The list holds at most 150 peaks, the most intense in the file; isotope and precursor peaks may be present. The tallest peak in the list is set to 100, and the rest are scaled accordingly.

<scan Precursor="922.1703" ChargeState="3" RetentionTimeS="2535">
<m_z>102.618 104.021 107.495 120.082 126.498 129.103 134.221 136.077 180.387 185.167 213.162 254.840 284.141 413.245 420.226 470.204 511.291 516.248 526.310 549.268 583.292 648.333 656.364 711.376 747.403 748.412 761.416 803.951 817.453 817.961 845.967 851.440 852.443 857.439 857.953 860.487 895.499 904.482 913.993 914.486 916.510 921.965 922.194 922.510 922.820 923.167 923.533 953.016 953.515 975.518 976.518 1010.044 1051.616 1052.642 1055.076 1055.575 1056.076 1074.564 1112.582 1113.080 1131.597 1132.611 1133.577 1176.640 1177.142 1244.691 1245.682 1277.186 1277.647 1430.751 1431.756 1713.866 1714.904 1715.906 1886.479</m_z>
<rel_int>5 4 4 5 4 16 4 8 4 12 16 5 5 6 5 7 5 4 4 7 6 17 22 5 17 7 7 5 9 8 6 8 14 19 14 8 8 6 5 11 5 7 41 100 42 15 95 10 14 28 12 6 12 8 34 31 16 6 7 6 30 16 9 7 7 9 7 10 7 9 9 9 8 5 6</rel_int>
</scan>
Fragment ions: y4+ at 420.226; y5+ +E at 549.268; y6+ +V at 648.333; y7+ +V at 747.403; y8+ +I at 860.487; y9+ +D at 975.518; y10+ +V at 1074.564; y11+ +G at 1131.597; y12+ +L at 1244.691; y14+ +GE at 1430.751; y16+ +PW at 1713.866; y16++ at 857.439; y17++ +L at 913.993; y20++ +PGK at 1055.076; y21++ +D at 1112.582; y22++ +K at 1176.640; b2+ +VL at 213.162; b4+ +AE at 413.245; b6+ +KD at 656.364; b10+ at 1051.616; b10++ at 526.310; b15++ at 817.453; b16++ +G at 845.967; b17++ +V at 895.499; b18++ +D at 953.016; a2+ at 185.167; prec-NH3+++ at 916.510; internal-PW at 284.141; internal-PWGE at 470.204; internal-PWGEL at 583.292; y7+ isotope at 748.412; b15++ isotope at 817.961; b18++ isotope at 953.515; y9+ isotope at 976.518; y20++ isotope at 1055.575; y20++ 2nd isotope at 1056.076; y21++ isotope at 1113.080; y22++ isotope at 1177.142; y14+ isotope at 1431.756
Candidates, best first:
  VLAEKDPGKLPWGELGVDIVVESTGR (prob. 99%)
Mods: none
Formula: C124H202N32O39
Share of listed intensity explained: 47%
Backbone bonds with an ion: 16 of 25
Precursor neutral mass: 2763.489 Da

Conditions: The specimen is from Desulfofundulus sp. TPOSR. Experimental condition: strain: TPOSR (DSM 110707); genome: GCF_011393055.1; material: cells; treatment: lactate (20 mM) as electron donor; time: mid-exponential phase. Digestion was done with trypsin. Acquisition details: instrument Orbitrap Exploris 480, fragmentation HCD.